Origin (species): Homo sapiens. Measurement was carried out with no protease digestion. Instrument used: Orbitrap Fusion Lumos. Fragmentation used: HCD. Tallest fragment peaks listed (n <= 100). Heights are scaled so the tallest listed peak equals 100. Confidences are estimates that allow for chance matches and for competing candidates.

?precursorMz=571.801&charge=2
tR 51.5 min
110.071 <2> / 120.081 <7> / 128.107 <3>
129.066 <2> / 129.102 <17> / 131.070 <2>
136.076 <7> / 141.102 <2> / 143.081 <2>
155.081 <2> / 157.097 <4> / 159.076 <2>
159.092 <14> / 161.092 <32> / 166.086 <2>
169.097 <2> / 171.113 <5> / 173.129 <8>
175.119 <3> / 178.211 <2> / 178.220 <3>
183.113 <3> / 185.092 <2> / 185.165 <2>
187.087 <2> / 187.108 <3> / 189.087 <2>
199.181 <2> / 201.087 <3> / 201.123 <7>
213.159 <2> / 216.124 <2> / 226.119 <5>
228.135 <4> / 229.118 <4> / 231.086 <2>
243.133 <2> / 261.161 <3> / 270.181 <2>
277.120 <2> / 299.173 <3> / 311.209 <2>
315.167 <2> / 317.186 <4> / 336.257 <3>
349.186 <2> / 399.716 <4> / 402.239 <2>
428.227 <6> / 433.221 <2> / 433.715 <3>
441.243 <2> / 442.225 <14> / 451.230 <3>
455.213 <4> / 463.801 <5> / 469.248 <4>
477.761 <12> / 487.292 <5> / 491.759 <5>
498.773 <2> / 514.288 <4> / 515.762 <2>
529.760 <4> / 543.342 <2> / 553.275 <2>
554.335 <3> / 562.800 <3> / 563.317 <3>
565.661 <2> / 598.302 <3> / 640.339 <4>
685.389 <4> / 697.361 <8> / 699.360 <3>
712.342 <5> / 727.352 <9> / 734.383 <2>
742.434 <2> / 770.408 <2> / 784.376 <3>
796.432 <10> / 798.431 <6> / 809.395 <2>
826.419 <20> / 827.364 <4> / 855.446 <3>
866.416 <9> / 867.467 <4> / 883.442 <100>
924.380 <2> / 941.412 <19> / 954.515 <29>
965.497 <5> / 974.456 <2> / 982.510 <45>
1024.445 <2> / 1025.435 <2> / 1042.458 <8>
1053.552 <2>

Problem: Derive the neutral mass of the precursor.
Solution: With 1.00728 as the proton mass, (m/z − 1.00728) × 2 = 1141.587 Da.

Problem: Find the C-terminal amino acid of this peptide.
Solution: Alanine, i.e. A.

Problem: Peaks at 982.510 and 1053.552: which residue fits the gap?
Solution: The residue mass of alanine (A) is 71.037, which matches the gap of 71.042.

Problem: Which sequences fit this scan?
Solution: WPRESAVGVAA
ID confidence: firm

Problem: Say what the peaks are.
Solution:
- internal VG-CO, 129.102
- y2-H2O, 143.081
- internal VG, 157.097
- internal SA, 159.076
- imm(W), 159.092
- y2, 161.092
- internal AV, 171.113
- internal AVG, 228.135
- y4-H2O, 299.173
- y4, 317.186
- b8-H2O++, 433.221
- b8-NH3++, 433.715
- b8++, 442.225
- y6, 487.292
- b9++, 491.759
- parent-H2O++, 562.800
- internal PRESAV, 640.339
- a6, 699.360
- b6, 727.352
- a7, 798.431
- b7-NH3, 809.395
- b7, 826.419
- a8, 855.446
- b8-NH3, 866.416
- b8, 883.442
- a9, 954.515
- b9, 982.510
- b10, 1053.552
Another precursor seems to contribute: VTNDNFREF, 2+, precursor 571.27. Ions: y1 166.086, b2 201.123, b3 315.167, y3 451.230, y4 598.302, y5 712.342, y6 827.364, y7 941.412, y8 1042.458